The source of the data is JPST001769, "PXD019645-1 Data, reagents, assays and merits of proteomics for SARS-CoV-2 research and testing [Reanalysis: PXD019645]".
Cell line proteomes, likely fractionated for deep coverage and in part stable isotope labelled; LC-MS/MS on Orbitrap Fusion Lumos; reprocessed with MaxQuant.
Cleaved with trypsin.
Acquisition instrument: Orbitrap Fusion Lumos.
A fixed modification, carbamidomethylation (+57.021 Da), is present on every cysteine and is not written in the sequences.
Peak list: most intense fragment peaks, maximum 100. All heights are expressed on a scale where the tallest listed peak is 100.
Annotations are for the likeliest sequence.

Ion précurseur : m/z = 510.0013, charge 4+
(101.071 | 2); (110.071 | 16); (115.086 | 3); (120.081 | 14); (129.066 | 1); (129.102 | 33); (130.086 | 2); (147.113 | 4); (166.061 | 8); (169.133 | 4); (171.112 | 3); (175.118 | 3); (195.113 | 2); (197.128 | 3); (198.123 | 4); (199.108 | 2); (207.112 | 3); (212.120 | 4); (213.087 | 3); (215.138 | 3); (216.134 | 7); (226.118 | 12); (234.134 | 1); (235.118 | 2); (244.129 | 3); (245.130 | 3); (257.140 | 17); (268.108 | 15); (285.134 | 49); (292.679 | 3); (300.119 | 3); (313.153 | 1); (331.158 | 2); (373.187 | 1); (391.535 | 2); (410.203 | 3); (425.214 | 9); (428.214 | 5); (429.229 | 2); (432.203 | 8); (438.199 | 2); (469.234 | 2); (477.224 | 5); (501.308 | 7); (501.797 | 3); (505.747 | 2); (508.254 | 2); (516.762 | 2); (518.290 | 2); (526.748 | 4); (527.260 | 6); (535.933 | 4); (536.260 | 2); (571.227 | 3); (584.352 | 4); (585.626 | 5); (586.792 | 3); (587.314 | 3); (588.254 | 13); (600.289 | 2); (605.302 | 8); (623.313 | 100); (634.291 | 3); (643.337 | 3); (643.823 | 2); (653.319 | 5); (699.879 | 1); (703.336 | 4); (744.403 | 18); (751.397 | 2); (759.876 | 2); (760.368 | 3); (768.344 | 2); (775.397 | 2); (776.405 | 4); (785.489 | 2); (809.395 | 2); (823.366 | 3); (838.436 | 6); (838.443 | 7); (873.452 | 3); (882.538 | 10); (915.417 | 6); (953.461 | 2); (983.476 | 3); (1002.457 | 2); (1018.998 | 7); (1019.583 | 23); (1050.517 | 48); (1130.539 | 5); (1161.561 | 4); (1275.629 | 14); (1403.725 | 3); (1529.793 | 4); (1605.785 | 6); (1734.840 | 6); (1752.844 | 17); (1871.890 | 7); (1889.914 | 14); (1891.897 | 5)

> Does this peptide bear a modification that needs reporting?
No modification to report.

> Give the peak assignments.
| m/z | ion |
|---|---|
| 175.118 | y1 +R |
| 425.214 | y3 +YS |
| 623.313 | y5 +PT |
| 838.443 | y7 +SK |
| 953.461 | y8 +D |
| 1050.517 | y9 +P |
| 1275.629 | y11 +PQ |
| 1403.725 | y12 +K |
| 759.876 | y13(2+) +D |
| 1605.785 | y14 +S |
| 535.933 | y14(3+) |
| 1752.844 | y15 +F |
| 1889.914 | y16 +H |
| 285.134 | b2 +FH |
| 432.203 | b3 +F |
| 508.254 | y4-H2O |
| 605.302 | y5-H2O |
| 516.762 | y9-H2O(2+) |
| 1161.561 | y10-NH3 |
| 1734.840 | y15-H2O |
| 1871.890 | y16-H2O |
| 257.140 | a2 |
| 505.747 | prec-NH3(4+) |
| 1018.998 | prec(2+) |
| 171.112 | internal PT-CO |
| 198.123 | internal PQ-CO |
| 199.108 | internal PT |
| 213.087 | internal PD |
| 216.134 | internal SK |
| 226.118 | internal PQ |
| 244.129 | internal DK |
| 300.119 | internal PDS |
| 313.153 | internal SDK-H2O |
| 331.158 | internal SDK |
| 428.214 | internal SDKP |
| 438.199 | internal PQPD |
| 653.319 | internal PQPDSK |
| 101.071 | imm. Q |
| 110.071 | imm. H |
| 120.081 | imm. F |

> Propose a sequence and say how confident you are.
FHFSDKPQPDSKPTYSR
Estimated confidence: confident

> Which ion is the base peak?
You are looking at y5 at m/z 623.313, which corresponds to the last 5 residues (PTYSR), charge 1+.